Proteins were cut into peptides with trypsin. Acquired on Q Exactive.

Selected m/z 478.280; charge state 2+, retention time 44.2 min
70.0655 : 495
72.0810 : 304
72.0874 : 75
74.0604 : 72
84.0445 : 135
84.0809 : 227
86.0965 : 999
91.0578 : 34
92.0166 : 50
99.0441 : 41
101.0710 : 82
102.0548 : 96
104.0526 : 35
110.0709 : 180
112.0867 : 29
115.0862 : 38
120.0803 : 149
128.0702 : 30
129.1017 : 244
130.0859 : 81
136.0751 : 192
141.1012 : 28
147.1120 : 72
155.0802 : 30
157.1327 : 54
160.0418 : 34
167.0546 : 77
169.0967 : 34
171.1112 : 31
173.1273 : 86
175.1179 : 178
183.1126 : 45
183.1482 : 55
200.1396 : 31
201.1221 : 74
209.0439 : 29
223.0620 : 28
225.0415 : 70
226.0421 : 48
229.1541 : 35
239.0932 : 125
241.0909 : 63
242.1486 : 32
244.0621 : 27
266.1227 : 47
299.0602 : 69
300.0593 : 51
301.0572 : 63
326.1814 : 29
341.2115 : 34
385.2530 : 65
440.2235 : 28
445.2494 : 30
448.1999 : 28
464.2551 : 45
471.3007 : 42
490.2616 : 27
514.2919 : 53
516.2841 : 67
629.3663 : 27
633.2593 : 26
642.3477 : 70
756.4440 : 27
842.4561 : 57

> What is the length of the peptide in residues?
The peptide is 8 residues long.

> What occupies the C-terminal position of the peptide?
Arginine [R].

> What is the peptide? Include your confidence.
LSLQEPLR
Confidence in the match: confident, 98%
Other possibilities: none

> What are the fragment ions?
175.1179  y1 +R
385.2530  y3 +PL
514.2919  y4 +E
642.3477  y5 +Q
201.1221  b2 +LS
183.1126  b2-H2O
173.1273  a2
70.0655  immonium P
84.0445  immonium E-H2O
86.0965  immonium L/I
101.0710  immonium Q
102.0548  immonium E
112.0867  immonium R-NH3

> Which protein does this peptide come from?
ATP-dependent DNA helicase RecQ (recQ, A0A0K2GIU9), residues 187 to 194.